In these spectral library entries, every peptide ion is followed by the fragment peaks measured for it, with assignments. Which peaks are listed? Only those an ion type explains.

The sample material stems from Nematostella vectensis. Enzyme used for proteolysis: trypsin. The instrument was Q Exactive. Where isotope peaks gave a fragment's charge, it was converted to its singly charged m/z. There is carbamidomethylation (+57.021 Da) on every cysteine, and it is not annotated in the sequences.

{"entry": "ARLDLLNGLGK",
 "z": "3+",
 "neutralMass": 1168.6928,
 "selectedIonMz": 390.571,
 "peak_mz": [84.081, 86.097, 87.056, 129.102, 130.086, 147.113, 172.072, 186.124, 204.134, 211.119, 285.156, 317.218, 374.240, 456.256, 471.256, 488.282, 541.345, 569.341, 584.341, 654.429, 682.426],
 "rel": [14, 100, 6, 16, 6, 15, 7, 7, 24, 3, 6, 4, 12, 54, 11, 22, 10, 46, 2, 5, 6],
 "ion": ["imm(K-NH3)", "imm(L/I)", "imm(N)", "y1-H2O", "y1-NH3", "y1", "NG internal", "y2-H2O", "y2", "b2-NH3", "LNG internal", "y3", "y4", "b4", "y5-NH3", "y5", "a5", "b5", "y6-NH3", "a6", "b6"]}
Chance of being right: 99%

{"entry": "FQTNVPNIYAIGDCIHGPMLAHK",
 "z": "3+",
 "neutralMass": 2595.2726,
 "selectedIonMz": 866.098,
 "peak_mz": [212.103, 216.098, 259.108, 276.134, 284.172, 315.166, 325.187, 377.181, 488.250, 491.224, 559.287, 573.271, 590.294, 753.412, 841.912, 890.470, 995.485, 1317.608, 1335.630, 1448.708, 1519.752, 1682.816, 1795.898, 2006.989, 2106.057, 2321.150],
 "rel": [16, 11, 7, 25, 5, 6, 15, 5, 6, 5, 13, 5, 11, 17, 7, 10, 5, 4, 34, 12, 18, 12, 6, 100, 6, 17],
 "ion": ["PN internal", "TN internal", "b2-NH3", "b2", "y2", "TNV internal", "PNI internal", "b3", "PNIY internal", "b4", "PNIYA internal", "b5-NH3", "b5", "y7", "y15++", "y8", "y18-NH3++", "y12-H2O", "y12", "y13", "y14", "y15", "y16", "y18", "y19", "y21"]}
Chance of being right: 99%

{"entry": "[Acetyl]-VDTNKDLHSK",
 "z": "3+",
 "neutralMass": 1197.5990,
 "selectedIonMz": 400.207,
 "peak_mz": [84.081, 86.097, 88.040, 110.072, 114.092, 129.102, 130.086, 142.086, 147.113, 189.087, 216.135, 217.081, 225.098, 234.144, 242.647, 251.149, 371.205, 484.288, 581.302, 599.313, 715.322, 727.406, 841.452, 942.499, 1039.513, 1057.526],
 "rel": [26, 18, 5, 21, 100, 32, 6, 27, 9, 8, 5, 4, 4, 18, 8, 4, 12, 8, 4, 10, 4, 6, 13, 17, 33, 56],
 "ion": ["imm(K-NH3)", "imm(L/I)", "imm(D)", "imm(H)", "a1", "y1-H2O", "y1-NH3", "b1", "y1", "DT-CO internal", "y2-H2O", "DT internal", "HS internal", "y2", "y4++", "LH internal", "y3", "y4", "y5-H2O", "y5", "b6", "y6", "y7", "y8", "y9-H2O", "y9"]}
Chance of being right: 99%

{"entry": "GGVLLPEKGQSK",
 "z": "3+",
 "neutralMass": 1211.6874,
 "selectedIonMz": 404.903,
 "peak_mz": [84.045, 84.081, 86.097, 87.056, 102.055, 115.050, 129.102, 130.086, 147.113, 157.098, 185.165, 186.124, 199.107, 199.180, 213.159, 214.118, 227.103, 227.175, 378.205, 419.225, 547.320, 676.364, 773.414, 886.499, 999.584],
 "rel": [2, 9, 26, 6, 2, 6, 20, 3, 4, 2, 7, 2, 3, 18, 7, 7, 4, 5, 3, 5, 7, 5, 100, 17, 7],
 "ion": ["imm(E-H2O)", "imm(K-NH3)", "imm(L/I)", "a2", "imm(E)", "b2", "y1-H2O", "y1-NH3", "y1", "GV internal", "VL-CO internal", "a3", "PE-CO internal", "LL-CO internal", "VL internal", "b3", "PE internal", "LL internal", "y7-H2O++", "y4", "y5", "y6", "y7", "y8", "y9"]}
Chance of being right: 99%